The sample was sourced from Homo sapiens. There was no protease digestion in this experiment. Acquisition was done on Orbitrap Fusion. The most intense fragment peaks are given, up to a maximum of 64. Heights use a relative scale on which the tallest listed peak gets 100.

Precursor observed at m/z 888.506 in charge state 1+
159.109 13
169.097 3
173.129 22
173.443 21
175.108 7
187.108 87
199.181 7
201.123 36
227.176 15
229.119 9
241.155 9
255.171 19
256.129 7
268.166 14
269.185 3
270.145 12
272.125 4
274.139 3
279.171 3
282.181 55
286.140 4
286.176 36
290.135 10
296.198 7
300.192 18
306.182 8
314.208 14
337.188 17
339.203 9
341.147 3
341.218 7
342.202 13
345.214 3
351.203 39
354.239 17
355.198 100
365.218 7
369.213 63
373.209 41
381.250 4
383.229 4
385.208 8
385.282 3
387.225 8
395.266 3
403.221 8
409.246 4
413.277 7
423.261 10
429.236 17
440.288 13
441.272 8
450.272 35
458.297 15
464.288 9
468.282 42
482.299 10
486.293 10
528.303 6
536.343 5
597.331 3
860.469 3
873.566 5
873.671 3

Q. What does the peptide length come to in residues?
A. 9 amino acid residues.

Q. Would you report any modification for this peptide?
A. No, nothing to report.

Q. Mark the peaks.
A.
y2: 175.108
y3: 290.135
y4: 403.221
b2: 187.108
b3: 286.176
b4: 373.209
b5: 486.293
y3-H2O: 272.125
y4-H2O: 385.208
b4-H2O: 355.198
b5-H2O: 468.282
a4: 345.214
a5: 458.297
internal VSL-H2O: 282.181
internal LDG: 286.140
internal SLL-H2O: 296.198
internal VSL: 300.192
internal SLL: 314.208
internal LLD: 342.202
internal VSLL: 413.277
internal SLLD: 429.236

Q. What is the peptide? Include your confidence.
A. SVVSLLDGV
Conf.: almost certain, 99%

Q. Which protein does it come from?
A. E3 ubiquitin-protein transferase MAEA (MAEA, Q7L5Y9), residues 66 to 74.